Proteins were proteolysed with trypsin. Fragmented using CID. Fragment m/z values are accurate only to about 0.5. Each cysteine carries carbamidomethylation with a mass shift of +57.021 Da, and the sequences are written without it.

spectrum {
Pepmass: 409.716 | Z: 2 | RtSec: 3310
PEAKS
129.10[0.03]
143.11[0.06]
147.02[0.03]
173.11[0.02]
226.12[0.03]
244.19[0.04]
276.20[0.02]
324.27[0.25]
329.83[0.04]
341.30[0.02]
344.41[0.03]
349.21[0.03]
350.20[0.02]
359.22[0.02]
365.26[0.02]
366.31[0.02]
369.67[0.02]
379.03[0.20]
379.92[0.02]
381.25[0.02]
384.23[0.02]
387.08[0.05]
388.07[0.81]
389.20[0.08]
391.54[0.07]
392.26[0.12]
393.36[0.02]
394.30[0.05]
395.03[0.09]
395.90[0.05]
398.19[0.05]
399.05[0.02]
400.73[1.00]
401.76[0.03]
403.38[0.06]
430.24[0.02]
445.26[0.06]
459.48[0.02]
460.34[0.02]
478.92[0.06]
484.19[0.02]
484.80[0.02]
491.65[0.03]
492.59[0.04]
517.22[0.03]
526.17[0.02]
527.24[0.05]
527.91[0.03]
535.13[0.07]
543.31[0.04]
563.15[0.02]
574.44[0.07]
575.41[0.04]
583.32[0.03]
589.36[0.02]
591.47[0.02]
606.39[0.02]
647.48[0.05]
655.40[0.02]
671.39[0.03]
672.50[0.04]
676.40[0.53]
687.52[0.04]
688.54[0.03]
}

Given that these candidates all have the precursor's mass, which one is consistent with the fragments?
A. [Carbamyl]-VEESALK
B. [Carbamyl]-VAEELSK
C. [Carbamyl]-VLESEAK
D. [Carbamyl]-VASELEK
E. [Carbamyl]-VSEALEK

E, peptide [Carbamyl]-VSEALEK. Match counts for b and y ions: 5 for A, 4 for B, 5 for C, 8 for D and 11 for E.

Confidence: probable
Annotation: 129.10 = y1-H2O | 143.11 = b1 | 147.02 = y1 | 276.20 = y2 | 400.73 = parent-H2O 2+ | 430.24 = b4 | 460.34 = y4 | 543.31 = b5 | 589.36 = y5 | 676.40 = y6